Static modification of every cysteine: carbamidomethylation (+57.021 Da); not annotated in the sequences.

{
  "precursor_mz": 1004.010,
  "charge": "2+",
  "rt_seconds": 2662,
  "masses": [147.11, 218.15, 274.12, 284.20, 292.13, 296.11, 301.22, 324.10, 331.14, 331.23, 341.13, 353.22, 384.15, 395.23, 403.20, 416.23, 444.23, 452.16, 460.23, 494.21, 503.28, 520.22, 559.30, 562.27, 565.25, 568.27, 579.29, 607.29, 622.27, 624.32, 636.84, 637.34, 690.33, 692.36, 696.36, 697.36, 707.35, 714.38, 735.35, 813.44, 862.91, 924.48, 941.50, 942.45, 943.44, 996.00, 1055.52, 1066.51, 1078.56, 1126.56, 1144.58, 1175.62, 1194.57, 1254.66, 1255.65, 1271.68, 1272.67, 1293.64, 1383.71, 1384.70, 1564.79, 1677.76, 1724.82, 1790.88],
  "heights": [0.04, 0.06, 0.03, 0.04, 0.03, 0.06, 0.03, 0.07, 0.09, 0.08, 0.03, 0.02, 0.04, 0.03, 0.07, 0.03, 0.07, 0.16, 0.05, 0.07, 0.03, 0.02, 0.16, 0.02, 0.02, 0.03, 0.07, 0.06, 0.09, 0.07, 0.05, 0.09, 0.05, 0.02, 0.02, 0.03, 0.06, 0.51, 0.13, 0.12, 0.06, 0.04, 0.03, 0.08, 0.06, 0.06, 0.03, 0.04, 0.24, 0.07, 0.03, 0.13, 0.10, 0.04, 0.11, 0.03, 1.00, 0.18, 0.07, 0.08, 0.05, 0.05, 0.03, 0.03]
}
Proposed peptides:
- LGICYQPPHQVPNGDLAK [99%]
PTMs: only the fixed ones
Formula: C89H139N25O26S
Share of listed intensity explained: 77%
Protein's organism: Sordaria macrospora
Interpreted peaks: 147.11 (y1); 218.15 (y2); 331.23 (y3); 503.28 (y5); 714.38 (y7); 813.44 (y8); 941.50 (y9); 1078.56 (y10); 1175.62 (y11); 1272.67 (y12); 636.84 (y12^2+); 284.20 (b3); 444.23 (b4); 607.29 (b5); 735.35 (b6); 1066.51 (b9); 1194.57 (b10); 1293.64 (b11); 696.36 (y7-18); 697.36 (y7-17); 924.48 (y9-17); 1254.66 (y12-18); 1255.65 (y12-17); 1383.71 (y13-17); 416.23 (a4); 579.29 (a5); 707.35 (a6); 274.12 (int IC); 292.13 (int YQ); 296.11 (int CY-28); 324.10 (int CY); 331.14 (int GIC); 384.15 (int PNGD); 452.16 (int CYQ); 460.23 (int QPPH); 494.21 (int GICY); 559.30 (int PPHQV); 568.27 (int PNGDLA)

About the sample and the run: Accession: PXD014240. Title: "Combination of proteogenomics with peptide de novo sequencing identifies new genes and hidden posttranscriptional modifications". The sample analysed here came from Sordaria macrospora. Recorded for this sample: strain: R19027 (wild type); genotype: wild type; genome: PRJNA391581; material: mycelium; time: 7 days; medium: BMM liquid medium; method: trypsin digestion, pH 8. Digestion enzyme: trypsin.